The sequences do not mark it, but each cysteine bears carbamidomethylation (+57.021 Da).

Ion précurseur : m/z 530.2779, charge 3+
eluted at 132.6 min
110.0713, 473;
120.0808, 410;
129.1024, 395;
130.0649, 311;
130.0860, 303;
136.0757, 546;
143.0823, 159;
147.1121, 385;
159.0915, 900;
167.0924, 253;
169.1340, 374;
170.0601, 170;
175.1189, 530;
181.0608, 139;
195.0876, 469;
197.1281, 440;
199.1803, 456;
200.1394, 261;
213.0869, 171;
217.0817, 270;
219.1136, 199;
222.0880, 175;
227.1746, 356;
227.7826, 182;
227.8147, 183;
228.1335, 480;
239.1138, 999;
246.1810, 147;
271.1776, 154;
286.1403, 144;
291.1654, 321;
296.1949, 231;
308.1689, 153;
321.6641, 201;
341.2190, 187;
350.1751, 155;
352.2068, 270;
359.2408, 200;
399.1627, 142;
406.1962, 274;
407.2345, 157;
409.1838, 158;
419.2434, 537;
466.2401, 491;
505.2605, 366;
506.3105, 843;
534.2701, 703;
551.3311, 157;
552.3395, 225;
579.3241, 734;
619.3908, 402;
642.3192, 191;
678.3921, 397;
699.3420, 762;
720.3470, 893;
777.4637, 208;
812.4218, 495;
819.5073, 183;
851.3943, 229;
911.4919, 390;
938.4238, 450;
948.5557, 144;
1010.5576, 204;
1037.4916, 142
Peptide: LLEPVVSMWDMLR
Chance of being right: 0.99
Chemical formula: C72H117N17O19S2; Calculated mass: 1587.8153 Da; Explained intensity: 26%; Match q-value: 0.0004; From protein: Vacuolar protein sorting-associated protein 4B (Vps4b, P46467); Species: Mus musculus; Precursor neutral mass: 1587.812 Da; Order not shown by the fragments: E3-V5, M11-L12
Peak annotations:
m/z 159.0915: immonium W
m/z 175.1189: y1+
m/z 199.1803: a2+
m/z 227.1746: b2+
m/z 271.1776: y2-NH3+
m/z 296.1949: int PVV
m/z 419.2434: y3+
m/z 534.2701: y4+
m/z 552.3395: b5+
m/z 720.3470: y5+
m/z 851.3943: y6+
m/z 938.4238: y7+
m/z 1037.4916: y8+
Further peaks fit a co-eluting peptide: DEPDWESLIFLAR (3+), giving y3+ 359.2408, y4+ 506.3105, y5+ 619.3908, y7+ 819.5073, y8+ 948.5557

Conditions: Sample origin: Mus musculus. The proteins were cleaved with trypsin. The mass spectrometer used was Orbitrap Exploris 480, with HCD as the fragmentation method.